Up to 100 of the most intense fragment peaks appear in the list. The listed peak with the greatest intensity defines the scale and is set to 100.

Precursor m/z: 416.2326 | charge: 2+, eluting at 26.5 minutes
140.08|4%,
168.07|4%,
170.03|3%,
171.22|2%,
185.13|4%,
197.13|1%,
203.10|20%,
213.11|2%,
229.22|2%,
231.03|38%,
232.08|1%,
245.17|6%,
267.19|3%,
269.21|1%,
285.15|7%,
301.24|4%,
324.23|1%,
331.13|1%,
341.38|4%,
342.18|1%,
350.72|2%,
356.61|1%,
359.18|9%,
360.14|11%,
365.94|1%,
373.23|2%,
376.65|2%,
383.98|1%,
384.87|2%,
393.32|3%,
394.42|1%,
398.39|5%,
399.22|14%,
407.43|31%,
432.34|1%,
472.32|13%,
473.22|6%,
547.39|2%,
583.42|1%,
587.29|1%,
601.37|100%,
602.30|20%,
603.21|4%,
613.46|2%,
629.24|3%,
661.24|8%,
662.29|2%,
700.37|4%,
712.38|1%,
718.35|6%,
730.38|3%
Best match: TEEIRAL [99%]
Modifications: none; Elemental formula: C35H62N10O13; Monoisotopic mass: 830.4498 Da; Mass error: +1.0 ppm; Intensity explained: 72%; Source protein: Napsin-A (NAPSA, O96009); Position in protein: 293-299; Protein's organism: Homo sapiens; Neutral mass: 830.451 Da; Specificity: one end was not made by the enzyme
Peak annotations:
- 185.13: y2-H2O
- 203.10: y2 or a2
- 213.11: b2-H2O
- 231.03: b2
- 301.24: y5 2+
- 359.18: y3
- 360.14: b3
- 407.43: prec-H2O 2+
- 472.32: y4
- 473.22: b4
- 601.37: y5
- 602.30: y5 isotope
- 629.24: b5
- 700.37: b6
- 730.38: y6

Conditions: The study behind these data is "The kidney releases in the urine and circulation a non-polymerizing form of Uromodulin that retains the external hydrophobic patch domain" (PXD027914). The sample was obtained from Homo sapiens. Experimental condition: method: Orbitrap Fusion Lumos, chymotrypsin digest, CID. The digestion used chymotrypsin. Precursors were fragmented using CID. The fragment scans are low resolution (about ±0.5 m/z).